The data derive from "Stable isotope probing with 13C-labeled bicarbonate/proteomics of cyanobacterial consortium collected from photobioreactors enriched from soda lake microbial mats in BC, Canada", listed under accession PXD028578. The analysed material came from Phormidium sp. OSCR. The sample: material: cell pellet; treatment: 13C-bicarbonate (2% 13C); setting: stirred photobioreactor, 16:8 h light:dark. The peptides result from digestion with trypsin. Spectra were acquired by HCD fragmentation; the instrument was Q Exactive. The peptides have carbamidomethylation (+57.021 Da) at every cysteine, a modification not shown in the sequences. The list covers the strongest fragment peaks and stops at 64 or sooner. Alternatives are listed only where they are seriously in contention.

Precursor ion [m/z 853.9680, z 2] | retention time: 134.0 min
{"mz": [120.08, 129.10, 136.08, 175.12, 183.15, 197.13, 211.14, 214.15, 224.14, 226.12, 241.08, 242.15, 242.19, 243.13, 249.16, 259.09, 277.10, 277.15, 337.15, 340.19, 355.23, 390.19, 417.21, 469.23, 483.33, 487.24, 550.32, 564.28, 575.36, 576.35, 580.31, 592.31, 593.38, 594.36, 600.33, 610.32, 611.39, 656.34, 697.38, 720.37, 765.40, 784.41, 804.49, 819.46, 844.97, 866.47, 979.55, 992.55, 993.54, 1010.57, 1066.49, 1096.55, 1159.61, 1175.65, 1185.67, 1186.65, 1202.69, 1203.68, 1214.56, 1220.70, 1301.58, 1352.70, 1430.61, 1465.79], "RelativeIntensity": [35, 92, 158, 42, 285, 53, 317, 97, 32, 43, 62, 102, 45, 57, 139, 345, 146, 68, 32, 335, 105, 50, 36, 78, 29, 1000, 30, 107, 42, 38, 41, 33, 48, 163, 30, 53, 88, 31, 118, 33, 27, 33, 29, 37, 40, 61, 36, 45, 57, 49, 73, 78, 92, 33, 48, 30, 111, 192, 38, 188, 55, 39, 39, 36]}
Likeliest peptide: QLLKQPQSSPLPLEE
Estimated confidence: 99%
Theoretical neutral mass: 1705.9251 Da
Bonds covered: 10 of 14
Neutral mass: 1705.921 Da
Peptide ends: one end was not made by the enzyme
Peak identities: 183.15 is internal PL-28, 211.14 is internal PL, 214.15 is a2, 224.14 is b2-18, 226.12 is internal QP, 242.15 is b2, 242.19 is internal LK, 243.13 is internal LE, 259.09 is y2-18, 277.10 is y2, 340.19 is internal PLE, 355.23 is b3, 390.19 is y3, 469.23 is y4-18, 483.33 is b4, 487.24 is y4, 550.32 is internal PLPLE, 593.38 is b5-18, 594.36 is b5-17, 600.33 is y5, 610.32 is internal PQSSPL, 611.39 is b5, 697.38 is y6, 784.41 is y7, 819.46 is b7-17, 844.97 is p-18^2+, 992.55 is b9-18, 993.54 is b9-17, 1096.55 is y10, 1202.69 is b11-18, 1203.68 is b11-17, 1220.70 is b11, 1352.70 is y12, 1465.79 is y13